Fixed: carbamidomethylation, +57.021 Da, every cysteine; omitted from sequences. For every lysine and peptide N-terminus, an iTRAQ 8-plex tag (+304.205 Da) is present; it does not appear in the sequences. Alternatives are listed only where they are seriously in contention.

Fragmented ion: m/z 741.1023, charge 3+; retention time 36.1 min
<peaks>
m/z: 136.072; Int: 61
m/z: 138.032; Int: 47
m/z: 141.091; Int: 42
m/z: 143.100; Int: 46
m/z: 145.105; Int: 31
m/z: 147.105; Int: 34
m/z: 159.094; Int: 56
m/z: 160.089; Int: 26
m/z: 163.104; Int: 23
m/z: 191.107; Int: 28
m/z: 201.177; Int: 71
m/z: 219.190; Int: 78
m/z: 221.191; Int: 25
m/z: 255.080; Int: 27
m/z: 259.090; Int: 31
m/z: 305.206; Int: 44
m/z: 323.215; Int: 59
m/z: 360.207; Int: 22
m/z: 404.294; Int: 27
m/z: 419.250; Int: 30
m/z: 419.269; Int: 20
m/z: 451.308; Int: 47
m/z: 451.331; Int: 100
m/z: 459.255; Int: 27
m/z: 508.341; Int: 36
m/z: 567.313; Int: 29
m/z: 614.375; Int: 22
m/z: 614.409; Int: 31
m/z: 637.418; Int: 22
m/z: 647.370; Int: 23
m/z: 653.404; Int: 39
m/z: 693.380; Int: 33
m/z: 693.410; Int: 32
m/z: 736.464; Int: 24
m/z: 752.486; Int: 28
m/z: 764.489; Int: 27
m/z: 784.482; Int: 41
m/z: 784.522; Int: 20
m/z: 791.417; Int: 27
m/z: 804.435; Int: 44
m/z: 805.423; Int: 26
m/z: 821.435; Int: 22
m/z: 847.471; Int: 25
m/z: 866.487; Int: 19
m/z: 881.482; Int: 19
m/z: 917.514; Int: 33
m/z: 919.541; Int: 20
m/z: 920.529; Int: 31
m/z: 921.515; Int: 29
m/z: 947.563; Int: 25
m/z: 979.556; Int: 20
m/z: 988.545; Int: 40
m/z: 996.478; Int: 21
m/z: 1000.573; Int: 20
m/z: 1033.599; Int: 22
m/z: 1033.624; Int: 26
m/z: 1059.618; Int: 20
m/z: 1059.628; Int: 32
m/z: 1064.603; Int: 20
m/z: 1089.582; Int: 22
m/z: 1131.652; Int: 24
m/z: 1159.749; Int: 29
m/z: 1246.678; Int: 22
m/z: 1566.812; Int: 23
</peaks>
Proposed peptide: VSSDVQLQLYGLYK (prob. 90%)
Molecular formula: C88[13C]14H165N23[15N]2O29
Precursor error: +10.6 ppm
Fragment matches: 451.331 -> y1; 784.482 -> y4; 693.380 -> b4; 947.563 -> y5; 614.375 -> y2; 1033.599 -> b7

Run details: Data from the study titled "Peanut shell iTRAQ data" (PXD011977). Origin (species): Arachis hypogaea. Recorded for this sample: run type: fraction series; material: shell; extract: high-pH reversed-phase peptide fraction; itraq channels: mixed treatment conditions. Proteolysis: trypsin. The peptides were measured on TripleTOF 5600.